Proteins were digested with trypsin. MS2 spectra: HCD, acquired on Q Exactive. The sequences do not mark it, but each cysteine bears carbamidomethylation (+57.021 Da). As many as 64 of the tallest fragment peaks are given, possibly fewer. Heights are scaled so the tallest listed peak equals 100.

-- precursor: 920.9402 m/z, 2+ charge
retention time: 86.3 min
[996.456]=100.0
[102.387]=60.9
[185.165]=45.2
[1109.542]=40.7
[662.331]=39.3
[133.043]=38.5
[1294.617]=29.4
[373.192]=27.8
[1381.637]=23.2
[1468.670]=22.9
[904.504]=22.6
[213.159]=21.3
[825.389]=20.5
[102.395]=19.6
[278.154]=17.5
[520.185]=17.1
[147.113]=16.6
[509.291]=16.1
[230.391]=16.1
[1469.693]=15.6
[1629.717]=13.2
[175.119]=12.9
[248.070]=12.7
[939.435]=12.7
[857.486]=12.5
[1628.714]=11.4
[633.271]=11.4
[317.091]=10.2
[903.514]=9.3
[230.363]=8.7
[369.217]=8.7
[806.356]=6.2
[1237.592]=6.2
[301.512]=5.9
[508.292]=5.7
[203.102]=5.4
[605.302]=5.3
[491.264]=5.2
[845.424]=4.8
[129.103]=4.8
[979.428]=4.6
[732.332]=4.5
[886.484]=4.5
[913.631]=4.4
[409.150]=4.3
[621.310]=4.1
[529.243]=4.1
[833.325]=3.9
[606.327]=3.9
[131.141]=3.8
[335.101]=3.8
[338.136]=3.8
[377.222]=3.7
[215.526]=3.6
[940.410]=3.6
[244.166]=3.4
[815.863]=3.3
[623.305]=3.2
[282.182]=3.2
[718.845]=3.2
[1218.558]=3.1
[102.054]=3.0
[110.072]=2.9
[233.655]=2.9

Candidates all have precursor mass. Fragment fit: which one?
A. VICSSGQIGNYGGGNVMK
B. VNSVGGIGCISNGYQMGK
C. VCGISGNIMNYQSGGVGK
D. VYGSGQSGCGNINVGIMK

(A)
b and y ions with a match: 19 for A, 1 for B, 1 for C and 2 for D.

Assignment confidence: confident
Interpreted peaks: {"129.103": "y1-H2O", "133.043": "immonium C(cam)", "147.113": "y1", "185.165": "a2", "213.159": "b2", "248.070": "internal CS", "278.154": "y2", "317.091": "internal CSS-H2O", "335.101": "internal CSS", "373.192": "b3", "377.222": "y3", "491.264": "y4", "529.243": "b5-H2O", "605.302": "y6", "662.331": "y7", "732.332": "b7", "806.356": "y16-NH3(2+)", "825.389": "y8", "845.424": "b8", "939.435": "y9", "979.428": "y10-NH3", "996.456": "y10", "1109.542": "y11", "1218.558": "b12-H2O", "1237.592": "y12", "1294.617": "y13", "1381.637": "y14", "1468.670": "y15", "1628.714": "y16", "1629.717": "y16 13C"}